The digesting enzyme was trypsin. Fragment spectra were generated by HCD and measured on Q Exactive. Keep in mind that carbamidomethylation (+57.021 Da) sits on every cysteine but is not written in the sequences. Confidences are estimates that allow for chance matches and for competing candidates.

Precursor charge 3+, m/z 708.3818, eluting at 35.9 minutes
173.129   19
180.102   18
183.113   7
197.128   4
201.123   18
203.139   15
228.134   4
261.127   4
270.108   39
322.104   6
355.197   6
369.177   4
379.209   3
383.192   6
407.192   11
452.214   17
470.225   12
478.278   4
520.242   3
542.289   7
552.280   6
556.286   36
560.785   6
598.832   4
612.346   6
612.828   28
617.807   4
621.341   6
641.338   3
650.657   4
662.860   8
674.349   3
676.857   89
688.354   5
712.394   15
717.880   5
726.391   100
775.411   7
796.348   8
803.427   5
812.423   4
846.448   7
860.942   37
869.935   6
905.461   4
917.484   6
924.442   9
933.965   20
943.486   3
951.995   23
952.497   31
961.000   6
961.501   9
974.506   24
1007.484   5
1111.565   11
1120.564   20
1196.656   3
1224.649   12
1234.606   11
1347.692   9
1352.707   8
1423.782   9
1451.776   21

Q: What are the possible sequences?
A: RVENLYAQHIQVPGDISIA - very strong

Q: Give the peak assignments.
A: 726.391 [b12^2+], 676.857 [b11^2+], 270.108 [internal PGD], 860.942 [b15^2+], 556.286 [b9^2+], 952.497 [b17-H2O^2+ 13C], 612.828 [b10^2+], 974.506 [b8], 951.995 [b17-H2O^2+], 1451.776 [b12], 173.129 [internal IS-CO], 201.123 [internal IS], 203.139 [y2], 470.225 [internal PGDIS], 1224.649 [b10], 1111.565 [b9], 1423.782 [a12], 961.501 [b17^2+ 13C], 1352.707 [b11], 775.411 [b6], 183.113 [internal IS-H2O], 846.448 [b7], 612.346 [b5], 383.192 [internal PGDI], 961.000 [b17^2+], 917.484 [b16^2+], 803.427 [b14^2+], 717.880 [b12-NH3^2+], 197.128 [internal VP], 369.177 [internal VPGD], 228.134 [internal NL], 478.278 [internal HIQV], 1196.656 [a10], 520.242 [internal ENLY], 379.209 [internal QHI]

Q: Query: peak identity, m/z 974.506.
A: The ion at m/z 974.506 is b8, corresponding to the first 8 residues (RVENLYAQ), charge 1+.

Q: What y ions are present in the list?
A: y2.